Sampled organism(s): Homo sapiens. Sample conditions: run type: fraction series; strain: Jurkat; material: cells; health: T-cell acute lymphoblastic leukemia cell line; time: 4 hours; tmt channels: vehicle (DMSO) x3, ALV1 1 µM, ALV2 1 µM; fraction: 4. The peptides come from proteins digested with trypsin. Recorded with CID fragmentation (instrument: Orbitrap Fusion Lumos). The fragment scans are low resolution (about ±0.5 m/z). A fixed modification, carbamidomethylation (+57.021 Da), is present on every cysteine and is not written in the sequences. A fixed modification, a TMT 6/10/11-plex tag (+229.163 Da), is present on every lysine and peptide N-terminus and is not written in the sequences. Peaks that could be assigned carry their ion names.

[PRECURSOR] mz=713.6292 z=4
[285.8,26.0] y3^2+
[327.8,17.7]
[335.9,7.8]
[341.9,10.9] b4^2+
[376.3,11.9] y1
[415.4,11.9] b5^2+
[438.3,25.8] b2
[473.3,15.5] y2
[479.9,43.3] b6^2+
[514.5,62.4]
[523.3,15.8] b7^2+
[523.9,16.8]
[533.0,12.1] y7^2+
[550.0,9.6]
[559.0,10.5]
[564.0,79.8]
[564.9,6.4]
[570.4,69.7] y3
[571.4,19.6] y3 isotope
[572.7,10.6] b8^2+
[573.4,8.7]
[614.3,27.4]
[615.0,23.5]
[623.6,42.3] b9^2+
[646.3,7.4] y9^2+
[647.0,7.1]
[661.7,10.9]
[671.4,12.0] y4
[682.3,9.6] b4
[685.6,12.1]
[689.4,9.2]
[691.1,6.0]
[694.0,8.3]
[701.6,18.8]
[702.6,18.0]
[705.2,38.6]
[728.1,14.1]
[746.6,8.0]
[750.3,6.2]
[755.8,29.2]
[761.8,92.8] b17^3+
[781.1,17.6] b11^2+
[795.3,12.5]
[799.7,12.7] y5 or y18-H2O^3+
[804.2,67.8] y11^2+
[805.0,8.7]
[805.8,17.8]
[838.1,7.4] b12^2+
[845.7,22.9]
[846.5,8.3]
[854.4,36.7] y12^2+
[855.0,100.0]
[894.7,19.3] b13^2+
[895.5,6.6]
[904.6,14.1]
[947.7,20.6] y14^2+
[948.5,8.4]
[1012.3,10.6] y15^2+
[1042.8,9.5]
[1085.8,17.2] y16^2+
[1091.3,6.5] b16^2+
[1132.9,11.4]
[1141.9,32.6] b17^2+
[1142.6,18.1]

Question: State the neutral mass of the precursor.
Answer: The value is 2850.488 Da, the product of (m/z − 1.00728) and 4.

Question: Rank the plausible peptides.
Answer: AHPFFESVTWENLHQQTPPK - secure

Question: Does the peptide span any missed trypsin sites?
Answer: No, none.

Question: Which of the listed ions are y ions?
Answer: y1, y2, y3, y4, y7, y9, y11, y12, y14, y15 and y16.

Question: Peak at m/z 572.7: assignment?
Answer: mz=572.7; ion=b8^2+; description=the first 8 residues (AHPFFESV), charge 2+